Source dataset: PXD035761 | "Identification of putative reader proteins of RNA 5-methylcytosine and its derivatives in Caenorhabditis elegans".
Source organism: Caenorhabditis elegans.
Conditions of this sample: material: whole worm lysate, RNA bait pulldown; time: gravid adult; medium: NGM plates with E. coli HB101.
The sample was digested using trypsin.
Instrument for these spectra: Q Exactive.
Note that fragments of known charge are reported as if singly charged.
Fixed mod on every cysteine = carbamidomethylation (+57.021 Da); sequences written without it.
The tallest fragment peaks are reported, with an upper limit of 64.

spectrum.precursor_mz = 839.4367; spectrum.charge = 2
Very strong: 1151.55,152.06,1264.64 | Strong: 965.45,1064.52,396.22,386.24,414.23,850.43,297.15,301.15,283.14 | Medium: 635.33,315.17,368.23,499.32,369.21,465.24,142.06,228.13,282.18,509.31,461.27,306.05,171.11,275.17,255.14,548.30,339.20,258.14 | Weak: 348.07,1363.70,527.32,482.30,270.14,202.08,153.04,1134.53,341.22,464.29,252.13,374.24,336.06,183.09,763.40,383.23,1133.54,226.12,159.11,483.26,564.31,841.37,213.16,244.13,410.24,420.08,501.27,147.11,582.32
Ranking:
#1 LGGSVISVDSQSSSVQK, confident
Monoisotopic mass: 1676.8581 Da; Precursor mass error: +0.4 ppm; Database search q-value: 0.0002; Protein: Multifunctional protein pyr-1 (pyr-1, Q18990); Position in protein: 1941-1957; Observed mass: 1676.859 Da
Ion assignments: {"y1": 147.11, "b2": 171.11, "int(GGS)": 202.08, "int(VI)": 213.16, "int(GSV-18)": 226.12, "b3": 228.13, "int(GSV)": 244.13, "y2-17": 258.14, "y2": 275.17, "b4-18": 297.15, "int(GGSV)": 301.15, "b4": 315.17, "y3": 374.24, "a5": 386.24, "b5-18": 396.22, "b5": 414.23, "y4": 461.27, "a6": 499.32, "b6-18": 509.31, "b6": 527.32, "y5": 548.30, "y6": 635.33, "y7": 763.40, "y8": 850.43, "y9": 965.45, "y10": 1064.52, "y11-18": 1133.54, "y11-17": 1134.53, "y11": 1151.55, "y12": 1264.64, "y13": 1363.70}